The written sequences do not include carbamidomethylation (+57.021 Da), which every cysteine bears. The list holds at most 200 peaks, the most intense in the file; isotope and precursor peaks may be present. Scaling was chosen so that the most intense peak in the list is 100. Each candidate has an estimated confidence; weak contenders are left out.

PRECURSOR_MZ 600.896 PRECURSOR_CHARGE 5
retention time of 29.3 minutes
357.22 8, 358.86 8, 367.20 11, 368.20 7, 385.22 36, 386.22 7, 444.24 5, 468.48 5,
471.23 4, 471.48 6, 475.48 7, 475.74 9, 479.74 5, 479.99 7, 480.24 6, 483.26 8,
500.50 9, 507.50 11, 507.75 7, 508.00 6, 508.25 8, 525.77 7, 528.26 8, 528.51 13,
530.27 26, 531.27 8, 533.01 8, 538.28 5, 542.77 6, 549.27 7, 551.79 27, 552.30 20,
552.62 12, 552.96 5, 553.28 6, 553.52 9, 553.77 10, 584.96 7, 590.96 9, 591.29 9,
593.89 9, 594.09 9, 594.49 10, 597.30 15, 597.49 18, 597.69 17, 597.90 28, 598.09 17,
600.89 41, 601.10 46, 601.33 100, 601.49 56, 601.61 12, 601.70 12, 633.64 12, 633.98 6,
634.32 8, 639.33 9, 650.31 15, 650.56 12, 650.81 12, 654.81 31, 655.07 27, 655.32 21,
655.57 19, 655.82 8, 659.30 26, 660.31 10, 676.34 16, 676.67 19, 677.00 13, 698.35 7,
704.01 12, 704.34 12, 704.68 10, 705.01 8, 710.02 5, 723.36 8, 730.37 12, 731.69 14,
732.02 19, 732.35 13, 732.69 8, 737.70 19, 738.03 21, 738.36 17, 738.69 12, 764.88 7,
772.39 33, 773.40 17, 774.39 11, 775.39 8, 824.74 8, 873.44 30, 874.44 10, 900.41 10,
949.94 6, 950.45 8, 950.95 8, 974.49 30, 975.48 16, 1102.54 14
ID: VREPREPTHVEESHSQQTTLEYGYK
Confidence: confident
Modified residues: none | Elemental formula: C129H198N38O45 | Theoretical neutral mass: 2999.4373 Da | Intensity explained: 42% | Species: Mus musculus | Measured neutral mass: 2999.444 Da | Order not shown by the fragments: V1-E3, P4-T8, S13-S15, G23-K25
Ions assigned:
  357.22 a3
  367.20 y3
  385.22 b3
  386.22 b3 13C
  444.24 b11(3+)
  483.26 b8(2+)
  530.27 y4
  531.27 y4 13C
  542.77 y9-H2O(2+)
  551.79 b9(2+)
  552.30 b9(2+) 13C
  590.96 b15(3+)
  591.29 b15(3+) 13C
  597.30 precursor-H2O(5+)
  597.49 precursor-NH3(5+)
  597.69 precursor-NH3(5+) 13C
  597.90 precursor-NH3(5+) 13C2
  598.09 precursor-NH3(5+) 13C3
  633.64 b16(3+)
  633.98 b16(3+) 13C
  634.32 b16(3+) 13C2
  650.31 y11-H2O(2+)
  650.81 y11-H2O(2+) 13C
  659.30 y5
  660.31 y5 13C
  676.34 b17(3+)
  676.67 b17(3+) 13C
  677.00 b17(3+) 13C2
  710.02 b18(3+)
  730.37 b12(2+)
  764.88 b13-H2O(2+)
  772.39 y6
  773.40 y6 13C
  873.44 y7
  874.44 y7 13C
  900.41 y15(2+)
  949.94 y16(2+)
  950.45 y16(2+) 13C
  950.95 y16(2+) 13C2
  974.49 y8
  1102.54 y9

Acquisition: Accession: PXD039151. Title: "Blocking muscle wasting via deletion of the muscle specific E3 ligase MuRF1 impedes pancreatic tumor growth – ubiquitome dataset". The sample was sourced from Mus musculus. Recorded for this sample: material: tibialis anterior muscle (pooled); extract: diGly (K-ε-GG) ubiquitin remnant peptide enrichment. Enzymatic digestion was performed using trypsin. Instrument: Orbitrap Fusion Lumos; fragmentation: HCD.